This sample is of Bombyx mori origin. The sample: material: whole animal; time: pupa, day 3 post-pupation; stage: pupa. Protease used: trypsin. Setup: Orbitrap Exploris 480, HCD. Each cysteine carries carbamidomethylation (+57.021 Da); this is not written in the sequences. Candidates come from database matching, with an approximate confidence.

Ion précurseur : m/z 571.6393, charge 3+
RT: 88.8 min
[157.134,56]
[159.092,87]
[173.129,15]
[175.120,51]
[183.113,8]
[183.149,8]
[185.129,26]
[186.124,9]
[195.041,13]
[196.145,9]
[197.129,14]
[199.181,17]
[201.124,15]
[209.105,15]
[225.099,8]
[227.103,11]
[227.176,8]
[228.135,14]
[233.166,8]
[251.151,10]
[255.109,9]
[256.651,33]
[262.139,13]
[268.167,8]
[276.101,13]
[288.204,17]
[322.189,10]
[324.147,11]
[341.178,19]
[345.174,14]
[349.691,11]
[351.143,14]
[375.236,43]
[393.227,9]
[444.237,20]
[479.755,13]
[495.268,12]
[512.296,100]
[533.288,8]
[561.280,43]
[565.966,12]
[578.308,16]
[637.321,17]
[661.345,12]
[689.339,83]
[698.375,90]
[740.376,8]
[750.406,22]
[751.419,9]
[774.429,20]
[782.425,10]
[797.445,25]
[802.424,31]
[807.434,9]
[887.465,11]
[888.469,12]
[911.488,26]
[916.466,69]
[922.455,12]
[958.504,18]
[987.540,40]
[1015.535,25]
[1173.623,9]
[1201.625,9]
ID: GDRPLQLNVWHSIR, carrying a sodium ion in place of a proton (+21.982 Da) at an undetermined site
Probability: 90%
Neutral mass: 1711.896 Da
What each peak is:
y1	175.12
y2	288.20
y3	375.24
y4	512.30
y4++	256.65
y5	698.38
y5++	349.69
y6	797.45
y7	911.49
b2	195.04
b3	351.14
b5	561.28
b6	689.34
b6++	345.17
b7	802.42
b8	916.47
b9	1015.54
b10	1201.63
y4-NH3	495.27
y5-NH3++	341.18
y12-NH3++	751.42
a6	661.35
a7	774.43
a8	888.47
a9	987.54
a10	1173.62
p-NH3+++	565.97
int SI-CO	173.13
int SI-H2O	183.11
int SI	201.12
int HS	225.10
int LN	228.14
int WH	324.15
immonium W	159.09